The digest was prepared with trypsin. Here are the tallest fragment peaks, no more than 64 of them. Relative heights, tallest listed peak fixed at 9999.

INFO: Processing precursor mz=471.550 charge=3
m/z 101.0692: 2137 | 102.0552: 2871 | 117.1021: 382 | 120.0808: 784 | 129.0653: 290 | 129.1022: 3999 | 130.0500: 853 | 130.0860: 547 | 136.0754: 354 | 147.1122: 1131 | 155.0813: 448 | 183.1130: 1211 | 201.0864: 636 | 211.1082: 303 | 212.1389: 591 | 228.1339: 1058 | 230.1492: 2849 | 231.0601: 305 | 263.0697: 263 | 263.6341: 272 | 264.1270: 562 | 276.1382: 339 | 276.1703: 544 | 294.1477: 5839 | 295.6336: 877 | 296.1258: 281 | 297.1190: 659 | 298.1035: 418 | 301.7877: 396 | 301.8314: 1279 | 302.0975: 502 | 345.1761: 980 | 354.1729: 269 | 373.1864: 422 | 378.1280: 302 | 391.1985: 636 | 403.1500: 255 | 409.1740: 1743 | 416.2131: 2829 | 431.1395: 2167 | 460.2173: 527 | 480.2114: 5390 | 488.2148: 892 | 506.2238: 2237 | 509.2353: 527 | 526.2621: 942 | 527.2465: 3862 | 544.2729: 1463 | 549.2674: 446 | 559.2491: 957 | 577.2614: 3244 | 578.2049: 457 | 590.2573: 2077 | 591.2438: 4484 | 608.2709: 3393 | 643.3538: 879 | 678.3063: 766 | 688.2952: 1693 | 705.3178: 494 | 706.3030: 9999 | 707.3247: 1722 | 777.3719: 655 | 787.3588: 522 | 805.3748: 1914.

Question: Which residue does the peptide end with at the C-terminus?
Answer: Lysine (K).

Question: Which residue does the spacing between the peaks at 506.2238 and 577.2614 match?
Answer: For a gap of 71.0376, the match is alanine (A), with residue mass 71.0371.

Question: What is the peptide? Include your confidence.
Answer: KFN(deam)DAEVQADM(ox)K, probability 0.99

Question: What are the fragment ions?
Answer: 147.1122 (y1); 294.1477 (y2); 409.1740 (y3); 480.2114 (y4); 608.2709 (y5); 354.1729 (y6++); 276.1703 (b2); 391.1985 (b3); 506.2238 (b4); 577.2614 (b5); 706.3030 (b6); 805.3748 (b7); 129.1022 (y1-H2O); 130.0860 (y1-NH3); 230.1492 (y2-CH4SO); 276.1382 (y2-H2O); 345.1761 (y3-CH4SO); 416.2131 (y4-CH4SO); 544.2729 (y5-CH4SO); 590.2573 (y5-H2O); 591.2438 (y5-NH3); 295.6336 (y5-H2O++); 296.1258 (y5-NH3++); 373.1864 (b3-H2O); 488.2148 (b4-H2O); 559.2491 (b5-H2O); 688.2952 (b6-H2O); 787.3588 (b7-H2O); 549.2674 (a5); 678.3063 (a6); 777.3719 (a7); 201.0864 (internal AE); 228.1339 (internal VQ); 231.0601 (internal N(deam)D); 263.0697 (internal DM(ox)); 302.0975 (internal N(deam)DA); 378.1280 (internal FN(deam)D); 431.1395 (internal N(deam)DAE); 101.0692 (imm. Q); 102.0552 (imm. E); 120.0808 (imm. F)

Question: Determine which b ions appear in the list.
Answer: b2, b3, b4, b5, b6 and b7.